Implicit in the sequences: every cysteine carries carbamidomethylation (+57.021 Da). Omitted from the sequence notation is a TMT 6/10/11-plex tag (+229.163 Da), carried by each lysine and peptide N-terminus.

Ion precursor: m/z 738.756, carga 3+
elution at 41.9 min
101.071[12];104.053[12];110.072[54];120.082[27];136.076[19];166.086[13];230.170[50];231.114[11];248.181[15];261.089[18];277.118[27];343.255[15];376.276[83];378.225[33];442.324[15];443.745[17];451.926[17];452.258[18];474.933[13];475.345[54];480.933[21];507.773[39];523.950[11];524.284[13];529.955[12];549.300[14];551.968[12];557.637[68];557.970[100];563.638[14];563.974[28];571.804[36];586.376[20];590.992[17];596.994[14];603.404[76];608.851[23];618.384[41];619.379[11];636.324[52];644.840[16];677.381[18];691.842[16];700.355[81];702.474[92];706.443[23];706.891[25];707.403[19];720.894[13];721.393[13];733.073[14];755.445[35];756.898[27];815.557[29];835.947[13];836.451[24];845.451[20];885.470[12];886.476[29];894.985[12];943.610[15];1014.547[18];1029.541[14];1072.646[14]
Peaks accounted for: 376.276: y1 +K, 475.345: y2 +V, 603.404: y3 +Q, 702.474: y4 +V, 815.557: y5 +I, 943.610: y6 +Q, 618.384: b3 +FLQ, 755.445: b4 +H, 378.225: b4^2, 886.476: b5 +M, 443.745: b5^2, 1014.547: b6 +Q, 507.773: b6^2, 571.804: b7^2 +Q, 636.324: b8^2 +E, 700.355: b9^2 +Q, 756.898: b10^2 +I, 586.376: y3-NH3, 691.842: b9-NH3^2, 733.073: prec-NH3^3, 101.071: imm(Q), 104.053: imm(M), 110.072: imm(H), 120.082: imm(F), 230.170: tag ion
Candidate sequences:
#1 FLQHMQQEQIVQVK - confident
Elemental formula: C94[13C]8H166N24[15N]2O26S; Monoisotopic mass: 2213.2396 Da; Share of listed intensity explained: 55%; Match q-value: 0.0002; Neutral mass: 2213.246 Da

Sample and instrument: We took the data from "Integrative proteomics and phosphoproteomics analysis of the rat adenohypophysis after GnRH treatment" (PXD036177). Material from Rattus norvegicus was analysed. Experimental condition: material: adenohypophysis; multiplexed conditions: negative control and GnRH (gonadorelin) treated. Enzyme used for proteolysis: trypsin. The peptide ions were fragmented by HCD; the mass spectrometer was Q Exactive HF.